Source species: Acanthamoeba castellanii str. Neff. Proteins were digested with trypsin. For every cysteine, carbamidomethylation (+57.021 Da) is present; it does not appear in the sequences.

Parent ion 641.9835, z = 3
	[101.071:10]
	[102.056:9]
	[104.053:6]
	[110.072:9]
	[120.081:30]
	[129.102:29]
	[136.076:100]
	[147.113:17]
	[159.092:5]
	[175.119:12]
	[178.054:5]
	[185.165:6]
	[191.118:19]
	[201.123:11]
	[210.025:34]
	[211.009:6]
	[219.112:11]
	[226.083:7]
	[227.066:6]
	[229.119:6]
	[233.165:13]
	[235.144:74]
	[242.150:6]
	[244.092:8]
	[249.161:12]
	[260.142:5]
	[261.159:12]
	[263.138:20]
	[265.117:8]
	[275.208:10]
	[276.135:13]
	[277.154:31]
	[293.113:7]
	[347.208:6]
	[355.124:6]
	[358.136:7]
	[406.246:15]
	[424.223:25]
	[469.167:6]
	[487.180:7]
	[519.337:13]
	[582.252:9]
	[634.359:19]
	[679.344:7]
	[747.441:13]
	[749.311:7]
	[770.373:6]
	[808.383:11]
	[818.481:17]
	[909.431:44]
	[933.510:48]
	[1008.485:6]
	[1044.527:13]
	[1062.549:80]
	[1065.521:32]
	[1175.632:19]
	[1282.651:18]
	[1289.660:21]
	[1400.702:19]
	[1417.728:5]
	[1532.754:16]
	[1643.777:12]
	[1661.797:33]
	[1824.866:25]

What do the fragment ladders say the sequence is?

Taking the precursor at m/z 641.9835 with its charge of 3+, we get a neutral mass of 1922.929 Da.

The y ladder begins at 19.018 (water plus a proton) and is read from the C-terminus:
y1 147.113: +128.095 = K
y2 275.208: +128.095 = K
y3 406.246: +131.038 = M
y4 519.337: +113.091 = L/I
y5 634.359: +115.022 = D
y6 747.441: +113.082 = L/I
y7 818.481: +71.040 = A
y8 933.510: +115.029 = D
y9 1062.549: +129.039 = E
y10 1175.632: +113.083 = L/I
y11 1289.660: +114.028 = N
y12 1417.728: +128.068 = Q
y13 1532.754: +115.026 = D
y14 1661.797: +129.043 = E
y15 1824.866: +163.069 = Y
From: last y ion; to: whole peptide (MH+); difference: 99.07 = V

b series, read from the N-terminus, starting from a proton (1.007):
b2 263.138: +262.131 = a gap that fits V + Y (order open)
b 749.311: +486.173 = unidentified residues

The peptide matched here is VYEDQNIEDAIDLMKK; its mass is calculated as 1922.930 Da. Telling L from I takes more than these masses.

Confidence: secure, 99%
What each peak is: 147.113 -> y1 +K, 275.208 -> y2 +K, 406.246 -> y3 +M, 519.337 -> y4 +L, 634.359 -> y5 +D, 747.441 -> y6 +I, 818.481 -> y7 +A, 933.510 -> y8 +D, 1062.549 -> y9 +E, 1175.632 -> y10 +I, 1289.660 -> y11 +N, 1417.728 -> y12 +Q, 1532.754 -> y13 +D, 1661.797 -> y14 +E, 1824.866 -> y15 +Y, 263.138 -> b2 +VY, 749.311 -> b6, 129.102 -> y1-H2O, 1044.527 -> y9-H2O, 1400.702 -> y12-NH3, 1643.777 -> y14-H2O, 235.144 -> a2, 201.123 -> internal-ID-CO, 229.119 -> internal-ID, 244.092 -> internal-DQ, 260.142 -> internal-MK, 265.117 -> internal-YE-CO, 293.113 -> internal-YE, 358.136 -> internal-DQN, 487.180 -> internal-EDQN, 101.071 -> imm. Q, 102.056 -> imm. E, 104.053 -> imm. M, 136.076 -> imm. Y